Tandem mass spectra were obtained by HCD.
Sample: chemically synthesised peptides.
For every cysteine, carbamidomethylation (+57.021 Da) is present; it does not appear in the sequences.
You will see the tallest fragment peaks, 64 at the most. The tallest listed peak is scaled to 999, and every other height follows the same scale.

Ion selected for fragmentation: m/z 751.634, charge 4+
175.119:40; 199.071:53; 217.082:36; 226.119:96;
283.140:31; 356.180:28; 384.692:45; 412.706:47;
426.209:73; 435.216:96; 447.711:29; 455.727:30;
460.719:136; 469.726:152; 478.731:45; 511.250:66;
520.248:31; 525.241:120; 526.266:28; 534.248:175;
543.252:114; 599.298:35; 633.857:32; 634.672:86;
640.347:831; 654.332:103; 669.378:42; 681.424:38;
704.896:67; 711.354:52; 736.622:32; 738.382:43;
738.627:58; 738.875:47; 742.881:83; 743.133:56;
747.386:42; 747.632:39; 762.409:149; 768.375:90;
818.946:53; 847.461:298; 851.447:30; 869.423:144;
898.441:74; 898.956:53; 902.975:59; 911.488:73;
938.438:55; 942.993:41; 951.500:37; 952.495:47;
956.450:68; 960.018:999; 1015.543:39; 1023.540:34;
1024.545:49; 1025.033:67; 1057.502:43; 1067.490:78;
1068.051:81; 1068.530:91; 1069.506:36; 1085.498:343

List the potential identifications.
RPGGASQGGTSEPQGLDAASWAQIHQKLR
ID confidence: 0.99

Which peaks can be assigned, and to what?
m/z 960.018: y17^2
m/z 640.347: y17^3
m/z 1085.498: b12
m/z 847.461: y15^2
m/z 534.248: b12-H2O^2
m/z 469.726: b11-H2O^2
m/z 762.409: y13^2
m/z 869.423: b10
m/z 543.252: b12^2
m/z 654.332: b7
m/z 226.119: int(PQ)
m/z 435.216: b10^2
m/z 768.375: b9
m/z 1068.051: y19^2
m/z 1067.490: b12-H2O
m/z 898.441: y26^3
m/z 911.488: y16^2
m/z 426.209: b10-H2O^2
m/z 956.450: b11
m/z 704.896: y12^2
m/z 511.250: int(PQGLD)
m/z 902.975: y16-NH3^2
m/z 938.438: b11-H2O
m/z 818.946: y14^2
m/z 199.071: int(SE-H2O)
m/z 711.354: b8
m/z 1024.545: y18^2
m/z 478.731: b11^2
m/z 384.692: b9^2
m/z 1057.502: a12
m/z 669.378: y11^2
m/z 747.386: prec-NH3^4
m/z 175.119: y1
m/z 747.632: prec-NH3^4 13C
m/z 1015.543: y18-H2O^2
m/z 681.424: y5
m/z 951.500: y17-NH3^2
m/z 217.082: int(SE)
m/z 633.857: y10^2
m/z 283.140: int(PQG)
m/z 526.266: b6
m/z 356.180: b8^2

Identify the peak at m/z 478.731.
At m/z 478.731 the ion is b11^2, which denotes the first 11 residues (RPGGASQGGTS), charge 2+.

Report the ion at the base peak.
At m/z 960.018 the ion is y17^2, which denotes the last 17 residues (PQGLDAASWAQIHQKLR), charge 2+.

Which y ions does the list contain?
y1, y5, y10, y11, y12, y13, y14, y15, y16, y17, y18, y19 and y26.